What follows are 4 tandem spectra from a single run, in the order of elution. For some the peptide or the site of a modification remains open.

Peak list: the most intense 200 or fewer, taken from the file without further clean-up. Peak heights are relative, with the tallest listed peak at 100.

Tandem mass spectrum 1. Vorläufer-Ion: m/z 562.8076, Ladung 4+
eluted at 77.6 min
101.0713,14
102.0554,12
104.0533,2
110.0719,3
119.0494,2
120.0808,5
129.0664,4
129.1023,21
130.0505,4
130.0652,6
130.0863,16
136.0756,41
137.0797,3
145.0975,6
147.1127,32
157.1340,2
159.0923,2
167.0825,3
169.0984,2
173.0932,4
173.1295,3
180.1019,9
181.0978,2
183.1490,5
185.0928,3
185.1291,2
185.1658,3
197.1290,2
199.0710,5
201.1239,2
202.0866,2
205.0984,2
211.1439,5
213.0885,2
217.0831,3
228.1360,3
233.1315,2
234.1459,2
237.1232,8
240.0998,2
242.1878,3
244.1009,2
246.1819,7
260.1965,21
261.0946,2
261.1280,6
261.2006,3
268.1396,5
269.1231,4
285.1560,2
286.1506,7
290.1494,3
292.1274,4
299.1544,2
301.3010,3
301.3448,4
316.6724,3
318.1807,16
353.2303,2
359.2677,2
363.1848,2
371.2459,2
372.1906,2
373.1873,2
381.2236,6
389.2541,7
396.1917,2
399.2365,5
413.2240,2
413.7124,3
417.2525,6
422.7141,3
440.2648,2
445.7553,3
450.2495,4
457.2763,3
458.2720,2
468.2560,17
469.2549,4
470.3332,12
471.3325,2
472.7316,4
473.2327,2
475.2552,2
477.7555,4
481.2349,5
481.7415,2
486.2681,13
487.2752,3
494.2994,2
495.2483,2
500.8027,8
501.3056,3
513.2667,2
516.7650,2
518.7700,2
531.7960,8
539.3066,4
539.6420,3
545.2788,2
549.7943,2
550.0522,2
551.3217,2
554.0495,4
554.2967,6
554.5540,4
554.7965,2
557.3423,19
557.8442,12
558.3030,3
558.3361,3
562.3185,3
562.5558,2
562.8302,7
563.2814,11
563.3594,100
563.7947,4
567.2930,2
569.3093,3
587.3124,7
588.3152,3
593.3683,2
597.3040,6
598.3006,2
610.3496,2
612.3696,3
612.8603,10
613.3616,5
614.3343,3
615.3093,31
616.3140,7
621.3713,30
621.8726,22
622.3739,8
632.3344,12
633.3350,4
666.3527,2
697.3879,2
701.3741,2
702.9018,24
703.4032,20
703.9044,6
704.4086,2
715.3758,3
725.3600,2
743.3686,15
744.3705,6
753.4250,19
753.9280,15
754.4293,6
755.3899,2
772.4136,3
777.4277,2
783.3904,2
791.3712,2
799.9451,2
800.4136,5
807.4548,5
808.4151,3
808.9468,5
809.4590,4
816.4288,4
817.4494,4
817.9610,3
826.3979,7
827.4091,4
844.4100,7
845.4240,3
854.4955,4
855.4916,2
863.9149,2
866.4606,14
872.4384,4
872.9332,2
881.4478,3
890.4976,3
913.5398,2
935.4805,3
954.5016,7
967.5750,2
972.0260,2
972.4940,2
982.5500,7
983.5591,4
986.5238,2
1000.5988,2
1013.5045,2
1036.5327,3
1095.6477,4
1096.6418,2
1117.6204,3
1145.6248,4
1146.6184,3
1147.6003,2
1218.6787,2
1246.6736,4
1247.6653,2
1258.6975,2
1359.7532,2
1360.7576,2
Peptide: ERISEQTYQLSRWTPIIK [0.99]
Modified residues: none | Matched intensity: 53% | Species: Mus musculus
Peak annotations:
* 101.0713 = Q immonium
* 102.0554 = a1
* 129.1023 = y1-H2O
* 130.0863 = y1-NH3
* 136.0756 = Y immonium
* 137.0797 = Y immonium isotope
* 147.1127 = y1
* 159.0923 = W immonium
* 173.1295 = internal-IS-CO
* 183.1490 = internal-PI-CO
* 199.0710 = internal-SE-H2O
* 201.1239 = internal-IS
* 211.1439 = internal-PI
* 217.0831 = internal-SE
* 242.1878 = y2-H2O
* 260.1965 = y2
* 261.2006 = y2 isotope
* 268.1396 = b2-H2O
* 269.1231 = b2-NH3
* 286.1506 = b2
* 292.1274 = internal-YQ
* 299.1544 = b5-H2O²⁺
* 363.1848 = b6-H2O²⁺
* 372.1906 = b6²⁺
* 381.2236 = b3-H2O
* 399.2365 = b3
* 413.7124 = b7-H2O²⁺
* 422.7141 = b7²⁺
* 458.2720 = a4
* 468.2560 = b4-H2O
* 469.2549 = b4-H2O isotope
* 470.3332 = y4
* 471.3325 = y4 isotope
* 486.2681 = b4
* 487.2752 = b4 isotope
* 500.8027 = y8²⁺
* 501.3056 = y8²⁺ isotope
* 557.3423 = y9²⁺
* 557.8442 = y9²⁺ isotope
* 558.3030 = precursor-H2O⁴⁺
* 587.3124 = a5
* 588.3152 = a5 isotope
* 597.3040 = b5-H2O
* 612.3696 = y10-H2O²⁺
* 612.8603 = y10-NH3²⁺
* 613.3616 = y10-NH3²⁺ isotope
* 615.3093 = b5
* 616.3140 = b5 isotope
* 621.3713 = y10²⁺
* 621.8726 = y10²⁺ isotope
* 622.3739 = y10²⁺ 2nd isotope
* 701.3741 = b17³⁺
* 702.9018 = y11²⁺
* 703.4032 = y11²⁺ isotope
* 703.9044 = y11²⁺ 2nd isotope
* 704.4086 = y11²⁺ 3rd isotope
* 715.3758 = a6
* 725.3600 = b6-H2O
* 743.3686 = b6
* 744.3705 = b6 isotope
* 753.4250 = y12²⁺
* 753.9280 = y12²⁺ isotope
* 754.4293 = y12²⁺ 2nd isotope
* 808.9468 = y13-NH3²⁺
* 817.4494 = y13²⁺
* 826.3979 = b7-H2O
* 844.4100 = b7
* 1000.5988 = y8

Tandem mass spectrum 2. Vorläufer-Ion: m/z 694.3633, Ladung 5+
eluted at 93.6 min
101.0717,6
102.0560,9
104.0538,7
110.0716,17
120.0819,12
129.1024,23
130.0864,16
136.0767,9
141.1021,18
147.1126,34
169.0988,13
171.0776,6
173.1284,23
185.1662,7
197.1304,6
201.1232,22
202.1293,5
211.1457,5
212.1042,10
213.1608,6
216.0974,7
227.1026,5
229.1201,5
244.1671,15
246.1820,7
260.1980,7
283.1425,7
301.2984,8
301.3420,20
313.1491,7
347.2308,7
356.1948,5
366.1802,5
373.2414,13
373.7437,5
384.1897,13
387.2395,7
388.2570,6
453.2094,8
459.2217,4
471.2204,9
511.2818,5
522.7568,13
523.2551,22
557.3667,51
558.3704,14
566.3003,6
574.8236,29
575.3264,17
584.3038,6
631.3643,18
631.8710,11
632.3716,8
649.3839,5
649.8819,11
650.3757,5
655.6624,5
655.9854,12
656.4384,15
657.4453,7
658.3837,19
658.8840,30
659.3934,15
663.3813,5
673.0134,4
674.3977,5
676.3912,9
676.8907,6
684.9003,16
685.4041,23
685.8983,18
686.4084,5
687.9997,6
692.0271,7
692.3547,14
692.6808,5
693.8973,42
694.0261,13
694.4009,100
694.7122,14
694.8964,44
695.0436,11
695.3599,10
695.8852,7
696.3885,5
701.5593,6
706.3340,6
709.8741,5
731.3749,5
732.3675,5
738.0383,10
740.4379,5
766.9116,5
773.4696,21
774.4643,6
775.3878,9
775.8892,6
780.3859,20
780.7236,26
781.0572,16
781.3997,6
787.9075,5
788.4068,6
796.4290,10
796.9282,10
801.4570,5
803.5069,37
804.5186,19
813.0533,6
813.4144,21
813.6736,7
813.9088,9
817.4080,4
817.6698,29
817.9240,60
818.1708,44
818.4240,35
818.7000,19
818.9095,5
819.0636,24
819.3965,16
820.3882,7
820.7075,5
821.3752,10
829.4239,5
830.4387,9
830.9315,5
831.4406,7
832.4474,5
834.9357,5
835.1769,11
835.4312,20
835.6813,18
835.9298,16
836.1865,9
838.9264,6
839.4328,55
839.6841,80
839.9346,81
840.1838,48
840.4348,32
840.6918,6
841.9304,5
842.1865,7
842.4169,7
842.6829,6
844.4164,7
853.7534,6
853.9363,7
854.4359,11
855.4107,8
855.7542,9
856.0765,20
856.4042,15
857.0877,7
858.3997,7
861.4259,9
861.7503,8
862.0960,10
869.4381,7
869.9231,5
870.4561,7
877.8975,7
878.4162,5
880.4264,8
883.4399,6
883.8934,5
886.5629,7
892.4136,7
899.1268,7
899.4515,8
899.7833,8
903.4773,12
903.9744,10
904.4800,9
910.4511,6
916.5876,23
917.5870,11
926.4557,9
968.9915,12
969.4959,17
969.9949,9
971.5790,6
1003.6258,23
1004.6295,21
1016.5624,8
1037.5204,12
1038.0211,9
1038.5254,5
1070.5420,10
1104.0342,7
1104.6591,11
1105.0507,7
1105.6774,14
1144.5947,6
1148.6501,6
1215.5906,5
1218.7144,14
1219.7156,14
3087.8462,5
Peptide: LSGLRFVLQDGAHHMVDSNEISFIRAGEGALK [0.90]
Modified residues: none | Matched intensity: 21% | Species: Mus musculus
Peak annotations:
* 101.0717 = Q immonium
* 102.0560 = E immonium
* 104.0538 = M immonium
* 110.0716 = H immonium
* 120.0819 = F immonium
* 129.1024 = y1-H2O
* 130.0864 = y1-NH3
* 147.1126 = y1
* 173.1284 = a2
* 201.1232 = b2
* 260.1980 = y2
* 387.2395 = b7²⁺
* 388.2570 = y4
* 511.2818 = b14³⁺
* 566.3003 = y11-NH3²⁺
* 574.8236 = y11²⁺
* 575.3264 = y11²⁺ isotope
* 631.3643 = y12²⁺
* 631.8710 = y12²⁺ isotope
* 632.3716 = y12²⁺ 2nd isotope
* 674.3977 = b6
* 692.0271 = y19³⁺
* 773.4696 = b7
* 780.3859 = y22³⁺
* 780.7236 = y22³⁺ isotope
* 781.0572 = y22³⁺ 2nd isotope
* 787.9075 = y15-NH3²⁺
* 788.4068 = y15-NH3²⁺ isotope
* 796.4290 = y15²⁺
* 796.9282 = y15²⁺ isotope
* 801.4570 = y8
* 853.9363 = y16²⁺
* 854.4359 = y16²⁺ isotope
* 861.4259 = y24³⁺
* 886.5629 = b8
* 899.1268 = y25³⁺
* 903.4773 = y17²⁺
* 903.9744 = y17²⁺ isotope
* 904.4800 = y17²⁺ 2nd isotope
* 968.9915 = y18²⁺
* 969.4959 = y18²⁺ isotope
* 969.9949 = y18²⁺ 2nd isotope
* 1037.5204 = y19²⁺
* 1038.0211 = y19²⁺ isotope
* 1038.5254 = y19²⁺ 2nd isotope
* 1104.0342 = b20²⁺
* 1148.6501 = y11

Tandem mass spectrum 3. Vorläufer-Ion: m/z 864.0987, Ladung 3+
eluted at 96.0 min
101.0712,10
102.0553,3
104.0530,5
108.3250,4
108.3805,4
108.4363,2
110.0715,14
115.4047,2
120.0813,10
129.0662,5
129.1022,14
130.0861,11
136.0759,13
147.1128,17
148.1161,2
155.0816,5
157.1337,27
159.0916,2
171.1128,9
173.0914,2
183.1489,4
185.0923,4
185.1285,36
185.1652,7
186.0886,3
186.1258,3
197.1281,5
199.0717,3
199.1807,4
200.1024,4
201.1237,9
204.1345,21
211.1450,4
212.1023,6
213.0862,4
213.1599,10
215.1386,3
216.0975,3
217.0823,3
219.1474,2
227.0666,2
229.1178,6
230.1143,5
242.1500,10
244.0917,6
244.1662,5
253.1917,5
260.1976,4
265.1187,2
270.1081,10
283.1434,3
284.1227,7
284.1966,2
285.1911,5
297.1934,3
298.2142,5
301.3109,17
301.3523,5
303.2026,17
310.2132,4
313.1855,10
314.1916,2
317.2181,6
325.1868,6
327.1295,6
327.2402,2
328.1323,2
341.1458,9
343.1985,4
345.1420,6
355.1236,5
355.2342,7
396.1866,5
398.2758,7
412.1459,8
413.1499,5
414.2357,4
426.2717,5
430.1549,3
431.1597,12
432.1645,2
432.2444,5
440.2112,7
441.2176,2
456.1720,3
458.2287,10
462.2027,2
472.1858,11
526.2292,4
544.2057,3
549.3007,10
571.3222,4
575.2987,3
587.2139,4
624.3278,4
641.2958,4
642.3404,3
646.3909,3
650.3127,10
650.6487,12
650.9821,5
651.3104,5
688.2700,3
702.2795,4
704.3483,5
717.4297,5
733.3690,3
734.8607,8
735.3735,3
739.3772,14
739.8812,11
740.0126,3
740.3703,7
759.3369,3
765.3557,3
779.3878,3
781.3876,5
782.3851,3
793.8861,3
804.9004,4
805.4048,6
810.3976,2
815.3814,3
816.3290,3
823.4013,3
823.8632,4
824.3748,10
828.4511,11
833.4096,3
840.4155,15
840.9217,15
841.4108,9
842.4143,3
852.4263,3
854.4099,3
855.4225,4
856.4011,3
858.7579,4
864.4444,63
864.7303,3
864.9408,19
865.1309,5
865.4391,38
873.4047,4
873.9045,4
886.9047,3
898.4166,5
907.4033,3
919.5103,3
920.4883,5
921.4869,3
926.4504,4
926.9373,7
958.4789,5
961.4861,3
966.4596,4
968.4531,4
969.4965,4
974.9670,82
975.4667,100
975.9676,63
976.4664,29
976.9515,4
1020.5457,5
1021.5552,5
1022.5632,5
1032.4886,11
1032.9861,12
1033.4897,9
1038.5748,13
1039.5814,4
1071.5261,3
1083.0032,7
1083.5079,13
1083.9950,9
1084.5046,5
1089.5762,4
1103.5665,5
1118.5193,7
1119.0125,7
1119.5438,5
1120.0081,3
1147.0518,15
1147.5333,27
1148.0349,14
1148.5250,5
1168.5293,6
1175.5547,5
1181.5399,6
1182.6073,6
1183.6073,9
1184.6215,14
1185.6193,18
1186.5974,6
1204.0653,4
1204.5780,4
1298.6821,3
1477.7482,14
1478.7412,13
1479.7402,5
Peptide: ALIGATDPGDAMPGTIRGDFCVEVGK [0.90]
Modified residues: none | Matched intensity: 45% | Species: Mus musculus
Peak annotations:
* 102.0553 = E immonium
* 104.0530 = M immonium
* 120.0813 = F immonium
* 129.1022 = y1-H2O
* 130.0861 = y1-NH3
* 147.1128 = y1
* 148.1161 = y1 isotope
* 157.1337 = a2
* 185.1285 = b2
* 186.1258 = y2-H2O
* 204.1345 = y2
* 212.1023 = internal-GAT-H2O
* 230.1143 = internal-GAT
* 242.1500 = internal-IGA
* 244.0917 = internal-GDA
* 270.1081 = internal-DPG
* 284.1966 = internal-LIG
* 285.1911 = y3-H2O
* 298.2142 = b3
* 303.2026 = y3
* 327.2402 = a4
* 341.1458 = internal-PGDA
* 343.1985 = internal-IGAT
* 345.1420 = internal-GATD
* 355.2342 = b4
* 398.2758 = a5
* 414.2357 = y4-H2O
* 426.2717 = b5
* 432.2444 = y4
* 472.1858 = internal-PGDAM
* 642.3404 = b7
* 739.3772 = y14²⁺
* 739.8812 = y14²⁺ isotope
* 781.3876 = y7
* 782.3851 = y7 isotope
* 804.9004 = y15²⁺
* 805.4048 = y15²⁺ isotope
* 840.4155 = y16²⁺
* 840.9217 = y16²⁺ isotope
* 966.4596 = y19-NH3²⁺
* 974.9670 = y19²⁺
* 975.4667 = y19²⁺ isotope
* 975.9676 = y19²⁺ 2nd isotope
* 976.4664 = y19²⁺ 3rd isotope
* 1032.4886 = y20²⁺
* 1032.9861 = y20²⁺ isotope
* 1033.4897 = y20²⁺ 2nd isotope
* 1083.0032 = y21²⁺
* 1083.5079 = y21²⁺ isotope
* 1118.5193 = y22²⁺
* 1119.0125 = y22²⁺ isotope
* 1477.7482 = y14
* 1478.7412 = y14 isotope
* 1479.7402 = y14 2nd isotope

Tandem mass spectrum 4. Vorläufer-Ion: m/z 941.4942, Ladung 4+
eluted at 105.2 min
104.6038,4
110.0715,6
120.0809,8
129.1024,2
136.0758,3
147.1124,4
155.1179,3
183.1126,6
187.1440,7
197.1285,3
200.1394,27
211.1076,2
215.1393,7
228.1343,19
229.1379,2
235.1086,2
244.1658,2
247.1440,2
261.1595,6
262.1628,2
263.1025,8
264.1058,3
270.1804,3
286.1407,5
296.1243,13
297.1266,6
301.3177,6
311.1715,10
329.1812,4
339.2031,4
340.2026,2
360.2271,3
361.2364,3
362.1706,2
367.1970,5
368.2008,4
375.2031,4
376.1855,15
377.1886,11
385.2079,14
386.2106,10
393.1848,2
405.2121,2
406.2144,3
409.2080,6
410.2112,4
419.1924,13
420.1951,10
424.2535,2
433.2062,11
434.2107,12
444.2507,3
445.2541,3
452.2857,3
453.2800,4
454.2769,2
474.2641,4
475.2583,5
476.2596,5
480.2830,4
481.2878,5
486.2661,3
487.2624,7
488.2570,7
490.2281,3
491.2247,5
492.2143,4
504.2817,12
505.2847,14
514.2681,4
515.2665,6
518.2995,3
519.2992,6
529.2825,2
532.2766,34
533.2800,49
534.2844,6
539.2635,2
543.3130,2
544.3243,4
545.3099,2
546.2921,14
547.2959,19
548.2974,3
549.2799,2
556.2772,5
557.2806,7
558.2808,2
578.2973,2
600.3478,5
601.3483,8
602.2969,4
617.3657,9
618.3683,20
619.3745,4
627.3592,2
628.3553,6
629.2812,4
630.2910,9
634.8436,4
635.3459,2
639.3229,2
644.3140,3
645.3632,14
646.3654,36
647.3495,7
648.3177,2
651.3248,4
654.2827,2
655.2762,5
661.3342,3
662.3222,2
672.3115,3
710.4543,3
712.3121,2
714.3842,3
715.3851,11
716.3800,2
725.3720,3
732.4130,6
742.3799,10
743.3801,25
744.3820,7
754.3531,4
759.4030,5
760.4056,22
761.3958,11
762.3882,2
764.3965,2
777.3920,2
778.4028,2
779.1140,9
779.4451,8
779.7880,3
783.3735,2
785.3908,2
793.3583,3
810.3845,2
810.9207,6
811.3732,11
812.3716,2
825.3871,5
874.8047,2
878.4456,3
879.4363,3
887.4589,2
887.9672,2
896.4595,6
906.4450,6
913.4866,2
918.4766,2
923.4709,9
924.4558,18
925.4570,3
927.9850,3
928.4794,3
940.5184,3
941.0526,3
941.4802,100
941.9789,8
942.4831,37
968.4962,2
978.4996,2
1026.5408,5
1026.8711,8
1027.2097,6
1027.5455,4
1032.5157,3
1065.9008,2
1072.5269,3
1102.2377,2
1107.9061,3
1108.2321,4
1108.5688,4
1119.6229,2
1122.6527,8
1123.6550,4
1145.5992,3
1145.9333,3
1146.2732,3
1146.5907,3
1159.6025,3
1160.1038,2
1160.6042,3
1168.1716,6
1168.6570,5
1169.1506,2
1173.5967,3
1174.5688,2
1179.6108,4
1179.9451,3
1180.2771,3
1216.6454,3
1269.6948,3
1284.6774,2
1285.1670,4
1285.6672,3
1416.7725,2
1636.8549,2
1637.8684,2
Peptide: NLTIEDPVEALHLGTLMAAHGYFFPISDHVLTLK [0.60]
Peak annotations:
* 110.0715 = H immonium
* 120.0809 = F immonium
* 129.1024 = y1-H2O
* 136.0758 = Y immonium
* 147.1124 = y1
* 200.1394 = a2
* 211.1076 = b2-NH3
* 228.1343 = b2
* 229.1379 = b2 isotope
* 311.1715 = b3-H2O
* 329.1812 = b3
* 424.2535 = b4-H2O
* 546.2921 = y14³⁺
* 710.4543 = y6
* 714.3842 = b13-H2O²⁺
* 743.3801 = b14-NH3²⁺
* 783.3735 = b7
* 887.4589 = y15²⁺
* 887.9672 = y15²⁺ isotope
* 1026.5408 = y28³⁺
* 1026.8711 = y28³⁺ isotope
* 1027.2097 = y28³⁺ 2nd isotope
* 1027.5455 = y28³⁺ 3rd isotope
* 1107.9061 = y30³⁺
* 1108.2321 = y30³⁺ isotope
* 1108.5688 = y30³⁺ 2nd isotope
* 1122.6527 = y10
* 1123.6550 = y10 isotope
* 1145.5992 = y31³⁺
* 1145.9333 = y31³⁺ isotope
* 1146.2732 = y31³⁺ 2nd isotope
* 1159.6025 = y21²⁺
* 1160.1038 = y21²⁺ isotope
* 1160.6042 = y21²⁺ 2nd isotope
* 1284.6774 = y23²⁺
* 1416.7725 = y12
* 1636.8549 = y14
* 1637.8684 = y14 isotope

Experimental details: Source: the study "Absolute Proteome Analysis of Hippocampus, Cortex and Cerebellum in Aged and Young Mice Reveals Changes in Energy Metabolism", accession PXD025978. Derived from Mus musculus. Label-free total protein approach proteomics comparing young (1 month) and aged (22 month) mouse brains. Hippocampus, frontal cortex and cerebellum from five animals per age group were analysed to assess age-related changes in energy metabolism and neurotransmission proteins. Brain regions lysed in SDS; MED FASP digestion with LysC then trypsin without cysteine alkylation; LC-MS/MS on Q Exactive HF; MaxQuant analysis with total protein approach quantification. Recorded for this sample: strain: C57BL/10J; extract: SDS lysate, MED FASP LysC and trypsin digest. Peptides were produced with trypsin as the protease. Precursors were fragmented using HCD; instrument: Q Exactive HF.